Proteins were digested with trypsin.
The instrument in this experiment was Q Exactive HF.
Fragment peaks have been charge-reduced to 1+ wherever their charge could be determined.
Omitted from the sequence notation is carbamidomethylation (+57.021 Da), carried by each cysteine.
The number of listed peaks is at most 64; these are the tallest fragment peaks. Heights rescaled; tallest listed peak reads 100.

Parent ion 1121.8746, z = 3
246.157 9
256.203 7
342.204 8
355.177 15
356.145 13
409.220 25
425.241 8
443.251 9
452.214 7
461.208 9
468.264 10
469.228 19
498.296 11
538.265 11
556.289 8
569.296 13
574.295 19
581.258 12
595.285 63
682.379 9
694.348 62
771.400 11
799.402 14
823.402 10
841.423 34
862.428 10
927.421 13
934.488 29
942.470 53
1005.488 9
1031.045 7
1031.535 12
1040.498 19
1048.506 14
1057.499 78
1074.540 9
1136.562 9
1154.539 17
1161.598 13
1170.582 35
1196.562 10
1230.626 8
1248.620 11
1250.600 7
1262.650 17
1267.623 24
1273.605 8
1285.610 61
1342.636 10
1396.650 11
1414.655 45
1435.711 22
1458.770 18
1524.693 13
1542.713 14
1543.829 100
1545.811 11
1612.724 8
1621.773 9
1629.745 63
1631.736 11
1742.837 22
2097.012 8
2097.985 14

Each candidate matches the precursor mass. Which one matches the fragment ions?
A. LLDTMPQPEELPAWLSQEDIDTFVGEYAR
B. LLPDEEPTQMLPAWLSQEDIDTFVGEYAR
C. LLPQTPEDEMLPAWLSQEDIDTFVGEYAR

It is A, LLDTMPQPEELPAWLSQEDIDTFVGEYAR. Count the b and y ions that match: 22 for A, 19 for B and 19 for C.

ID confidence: secure
Fragment matches:
mz,ion
246.16,y2
342.20,b3
355.18,internal PAW
356.15,internal PEE
409.22,y3
425.24,b4-H2O
443.25,b4
452.21,internal PQPE
461.21,internal LDTM
468.26,internal LPAW
469.23,internal PEEL
538.27,y4
574.30,b5
581.26,internal PQPEE
595.29,y5
694.35,y6
799.40,b7
841.42,y7
942.47,y8
1040.50,y18-NH3²⁺
1057.50,y9
1154.54,b10
1170.58,y10
1250.60,b11-NH3
1267.62,b11
1285.61,y11
1396.65,y12-H2O
1414.66,y12
1435.71,b13
1524.69,y13-H2O
1542.71,y13
1612.72,y14-NH3
1629.75,y14
1742.84,y15
2097.01,y18